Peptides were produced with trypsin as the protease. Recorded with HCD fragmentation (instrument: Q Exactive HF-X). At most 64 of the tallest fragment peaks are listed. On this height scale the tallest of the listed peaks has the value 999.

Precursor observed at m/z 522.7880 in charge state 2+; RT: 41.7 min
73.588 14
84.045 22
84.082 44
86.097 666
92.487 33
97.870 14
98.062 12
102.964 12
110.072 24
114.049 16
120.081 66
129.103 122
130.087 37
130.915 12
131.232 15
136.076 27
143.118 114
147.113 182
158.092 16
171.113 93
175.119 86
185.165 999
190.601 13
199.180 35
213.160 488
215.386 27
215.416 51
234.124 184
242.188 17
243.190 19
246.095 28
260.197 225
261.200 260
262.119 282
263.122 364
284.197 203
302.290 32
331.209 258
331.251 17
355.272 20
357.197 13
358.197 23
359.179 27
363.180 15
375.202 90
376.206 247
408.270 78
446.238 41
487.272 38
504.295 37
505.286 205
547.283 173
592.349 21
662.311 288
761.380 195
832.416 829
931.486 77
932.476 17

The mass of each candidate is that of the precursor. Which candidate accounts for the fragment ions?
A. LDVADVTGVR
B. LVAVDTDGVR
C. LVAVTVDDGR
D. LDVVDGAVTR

Option B. The b and y ions that match come to 3 for A, 10 for B, 7 for C and 2 for D.

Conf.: firm, 99%
Peak assignments: 86.097 imm(L/I); 143.118 VA-28 internal; 158.092 y1-17; 171.113 VA internal; 175.119 y1; 185.165 a2; 213.160 b2; 284.197 b3; 331.209 y3; 446.238 y4; 547.283 y5; 662.311 y6; 761.380 y7; 832.416 y8; 931.486 y9